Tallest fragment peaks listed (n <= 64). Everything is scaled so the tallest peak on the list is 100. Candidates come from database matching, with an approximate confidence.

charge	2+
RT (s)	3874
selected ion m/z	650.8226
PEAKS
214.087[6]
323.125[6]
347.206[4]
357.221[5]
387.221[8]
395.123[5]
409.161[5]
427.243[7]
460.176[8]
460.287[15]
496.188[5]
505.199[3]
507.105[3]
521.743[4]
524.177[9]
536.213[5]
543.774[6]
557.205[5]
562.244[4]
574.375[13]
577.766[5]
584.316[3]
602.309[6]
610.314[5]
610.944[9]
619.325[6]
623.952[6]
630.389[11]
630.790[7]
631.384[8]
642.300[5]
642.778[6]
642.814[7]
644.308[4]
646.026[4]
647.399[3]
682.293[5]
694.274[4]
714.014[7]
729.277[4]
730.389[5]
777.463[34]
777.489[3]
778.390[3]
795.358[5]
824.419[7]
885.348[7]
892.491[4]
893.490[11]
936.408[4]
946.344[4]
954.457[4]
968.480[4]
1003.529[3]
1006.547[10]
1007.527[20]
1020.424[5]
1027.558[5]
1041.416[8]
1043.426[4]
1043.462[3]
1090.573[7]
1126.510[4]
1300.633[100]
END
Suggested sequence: FM[Oxidation]NDFGLITAR - very strong
Mods: oxidation on M2; Chemical formula: C58H89N15O17S; Monoisotopic mass: 1299.6282 Da; Precursor mass error: +1.9 ppm; Share of listed intensity explained: 41%; Backbone bonds with an ion: 7 of 10; Order not shown by the fragments: F1-M2, G6-L7, T9-A10
Assigned peaks: precursor+ (1300.633), y7+ (777.463), y4+ (460.287), y6+ (630.389), y9+ (1006.547), b4+ (524.177), precursor-NH3++ (642.300), b3+ (409.161), a4+ (496.188), y3+ (347.206), b8+ (954.457), b10+ (1126.510), y8+ (892.491)

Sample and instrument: Taxonomy: Flavobacterium johnsoniae. Conditions of this sample: medium: CYE medium. Protease: trypsin. Instrument | timsTOF Pro.